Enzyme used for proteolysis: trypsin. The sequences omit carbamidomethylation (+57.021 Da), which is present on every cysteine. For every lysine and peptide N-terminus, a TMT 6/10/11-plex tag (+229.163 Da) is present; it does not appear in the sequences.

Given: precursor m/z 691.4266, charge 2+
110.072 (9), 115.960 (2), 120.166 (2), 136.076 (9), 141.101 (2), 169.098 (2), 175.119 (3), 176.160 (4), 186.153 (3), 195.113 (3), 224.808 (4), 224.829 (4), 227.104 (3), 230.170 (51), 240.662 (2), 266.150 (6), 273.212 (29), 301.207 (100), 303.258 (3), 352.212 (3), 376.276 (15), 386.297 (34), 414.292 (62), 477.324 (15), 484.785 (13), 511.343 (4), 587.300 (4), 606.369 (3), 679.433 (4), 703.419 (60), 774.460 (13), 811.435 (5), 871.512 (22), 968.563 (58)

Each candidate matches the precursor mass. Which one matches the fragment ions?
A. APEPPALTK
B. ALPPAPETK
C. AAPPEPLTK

Option B, ALPPAPETK. Matches among the b and y ions: 3 for A, 13 for B and 3 for C.

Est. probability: 99%
Ions assigned:
m/z 376.276: y1
m/z 477.324: y2
m/z 606.369: y3
m/z 703.419: y4
m/z 352.212: y4++
m/z 774.460: y5
m/z 871.512: y6
m/z 968.563: y7
m/z 484.785: y7++
m/z 301.207: b1
m/z 414.292: b2
m/z 511.343: b3
m/z 679.433: b5
m/z 273.212: a1
m/z 386.297: a2
m/z 141.101: int. PA-CO
m/z 169.098: int. PA
m/z 195.113: int. PP
m/z 227.104: int. PE
m/z 266.150: int. PPA
m/z 230.170: intact tag